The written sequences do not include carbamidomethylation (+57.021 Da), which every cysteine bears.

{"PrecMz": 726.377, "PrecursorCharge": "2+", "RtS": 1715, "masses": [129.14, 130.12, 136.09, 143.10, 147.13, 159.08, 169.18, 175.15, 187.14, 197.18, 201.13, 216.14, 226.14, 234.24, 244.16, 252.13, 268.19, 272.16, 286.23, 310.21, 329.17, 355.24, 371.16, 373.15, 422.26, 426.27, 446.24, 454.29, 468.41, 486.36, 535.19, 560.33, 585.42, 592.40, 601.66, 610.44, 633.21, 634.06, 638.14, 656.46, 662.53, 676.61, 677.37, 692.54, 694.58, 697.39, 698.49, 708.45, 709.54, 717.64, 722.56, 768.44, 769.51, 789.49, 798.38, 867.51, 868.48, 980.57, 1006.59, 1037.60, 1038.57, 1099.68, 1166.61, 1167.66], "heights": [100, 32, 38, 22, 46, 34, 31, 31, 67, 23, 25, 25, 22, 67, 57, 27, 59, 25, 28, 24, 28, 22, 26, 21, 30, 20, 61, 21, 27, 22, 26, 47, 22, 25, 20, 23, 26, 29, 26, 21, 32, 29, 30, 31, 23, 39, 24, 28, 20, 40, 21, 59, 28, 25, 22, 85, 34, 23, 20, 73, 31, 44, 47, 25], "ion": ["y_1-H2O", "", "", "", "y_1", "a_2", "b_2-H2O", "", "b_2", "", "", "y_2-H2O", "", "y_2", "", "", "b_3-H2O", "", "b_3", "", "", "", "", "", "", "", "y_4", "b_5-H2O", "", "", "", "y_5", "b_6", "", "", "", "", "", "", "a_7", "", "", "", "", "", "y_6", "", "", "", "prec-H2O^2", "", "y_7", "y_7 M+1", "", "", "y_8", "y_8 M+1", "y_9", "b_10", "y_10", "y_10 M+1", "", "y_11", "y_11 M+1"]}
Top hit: VSVEGIVAHNPDSK (prob. 0.99)
Formula: C62H102N18O22
Calculated monoisotopic mass: 1450.7416 Da
Share of listed intensity explained: 53%
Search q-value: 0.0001
Protein match: Dystonin-like (A0A913WYD5)
Protein positions: 7814-7827
Species: Exaiptasia diaphana
Stretches of unproven order: V1-S2, P11-D12

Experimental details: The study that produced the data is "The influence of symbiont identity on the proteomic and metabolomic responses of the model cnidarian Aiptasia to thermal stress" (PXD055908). The sample is from Exaiptasia diaphana. The study asks how the identity of the dinoflagellate symbiont (native Breviolum minutum versus non-native Symbiodinium microadriaticum or Durusdinium trenchii) shapes the host proteome and metabolome response of the anemone Aiptasia to heat stress. Inoculated anemones were kept at control temperature or ramped to 32 °C, with 5 replicate jars per symbiont and temperature, and the host fraction was analysed. The sample: material: host tissue fraction (symbionts removed). Digestion of the proteins employed trypsin. Instrument: Orbitrap Fusion Lumos, HCD. Low-resolution MS/MS; allow 0.5 m/z on fragment masses.